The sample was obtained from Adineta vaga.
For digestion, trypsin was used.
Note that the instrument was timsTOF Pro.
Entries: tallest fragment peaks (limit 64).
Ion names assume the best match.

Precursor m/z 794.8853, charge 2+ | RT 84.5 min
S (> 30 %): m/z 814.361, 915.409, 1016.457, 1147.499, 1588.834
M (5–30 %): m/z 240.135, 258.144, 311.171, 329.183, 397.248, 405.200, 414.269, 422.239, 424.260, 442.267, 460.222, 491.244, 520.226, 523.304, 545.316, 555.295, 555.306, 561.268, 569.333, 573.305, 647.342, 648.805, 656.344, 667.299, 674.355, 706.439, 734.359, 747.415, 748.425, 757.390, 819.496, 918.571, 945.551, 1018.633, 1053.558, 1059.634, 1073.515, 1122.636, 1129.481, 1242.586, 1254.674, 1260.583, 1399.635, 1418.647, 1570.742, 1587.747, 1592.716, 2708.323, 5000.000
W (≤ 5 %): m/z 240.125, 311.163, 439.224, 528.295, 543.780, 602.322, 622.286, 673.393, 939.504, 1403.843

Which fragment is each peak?
1147.50 is y(9); 814.36 is y(6); 1260.58 is y(10); 329.18 is b(4); 667.30 is y(5); 311.17 is b(4)-H2O; 442.27 is b(5); 414.27 is a(5); 520.23 is y(4); 240.14 is b(3)-H2O; 405.20 is y(3); 1129.48 is y(9)-H2O; 258.14 is b(3); 1242.59 is y(10)-H2O; 424.26 is b(5)-H2O; 1418.65 is y(12); 757.39 is b(8)-H2O; 622.29 is y(10)-NH3²⁺

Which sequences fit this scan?
GISALM[Oxidation]SVFFDEEK (almost certain)